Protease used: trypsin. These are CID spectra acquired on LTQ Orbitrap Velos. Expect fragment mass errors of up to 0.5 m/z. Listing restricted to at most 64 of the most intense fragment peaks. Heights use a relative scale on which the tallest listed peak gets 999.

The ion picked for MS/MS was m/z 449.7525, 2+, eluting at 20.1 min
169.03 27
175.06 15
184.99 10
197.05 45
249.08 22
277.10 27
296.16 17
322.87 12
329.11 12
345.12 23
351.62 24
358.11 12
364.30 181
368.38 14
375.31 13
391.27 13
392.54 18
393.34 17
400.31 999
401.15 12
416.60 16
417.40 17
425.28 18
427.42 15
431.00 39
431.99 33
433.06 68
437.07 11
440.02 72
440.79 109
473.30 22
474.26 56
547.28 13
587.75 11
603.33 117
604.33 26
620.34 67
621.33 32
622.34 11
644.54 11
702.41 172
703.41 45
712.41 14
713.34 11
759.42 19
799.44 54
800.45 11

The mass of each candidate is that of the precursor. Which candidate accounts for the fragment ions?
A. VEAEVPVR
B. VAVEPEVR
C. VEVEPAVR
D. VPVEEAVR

VPVEEAVR (D).

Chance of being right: 0.99
Fragment ions: y3 345.12 | y4 474.26 | y5 603.33 | y6 702.41 | y6²⁺ 351.62 | y7 799.44 | y7²⁺ 400.31 | b2 197.05 | a2 169.03 | precursor-H2O²⁺ 440.79 | y5 M+1 604.33 | y6 M+1 703.41 | y7 M+1 800.45